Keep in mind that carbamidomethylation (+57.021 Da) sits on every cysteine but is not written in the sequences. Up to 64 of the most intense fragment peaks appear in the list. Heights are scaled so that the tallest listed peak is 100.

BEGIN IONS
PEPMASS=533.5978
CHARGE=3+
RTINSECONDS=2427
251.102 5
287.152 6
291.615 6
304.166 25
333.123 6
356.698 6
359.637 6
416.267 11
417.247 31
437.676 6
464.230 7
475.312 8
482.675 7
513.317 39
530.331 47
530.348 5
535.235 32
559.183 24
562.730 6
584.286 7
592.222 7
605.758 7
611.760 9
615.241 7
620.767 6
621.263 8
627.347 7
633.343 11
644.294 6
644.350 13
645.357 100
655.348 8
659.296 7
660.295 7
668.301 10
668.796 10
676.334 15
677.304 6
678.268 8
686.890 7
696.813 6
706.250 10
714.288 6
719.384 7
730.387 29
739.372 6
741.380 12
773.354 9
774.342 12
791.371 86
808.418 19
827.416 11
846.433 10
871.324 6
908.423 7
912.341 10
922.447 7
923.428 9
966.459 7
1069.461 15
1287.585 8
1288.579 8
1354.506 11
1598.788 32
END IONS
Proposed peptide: KRFDEDYDILER
Estimated confidence: 0.99
Other contenders: none in contention
Elemental formula: C70H107N19O24
Calculated monoisotopic mass: 1597.7736 Da
Mass error: -1.3 ppm
Measured neutral mass: 1597.772 Da
Peak assignments:
  304.166 y2
  417.247 y3
  530.331 y4
  645.357 y5
  808.418 y6
  791.371 b6
  1069.461 b8
  535.235 b8^2+
  627.347 y5-H2O
  773.354 b6-H2O
  774.342 b6-NH3
  1598.788 p

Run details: The biological source of the sample is Adineta vaga. Sample conditions: material: whole animal soluble protein extract. The enzyme used for digestion was trypsin. Instrument used: timsTOF Pro.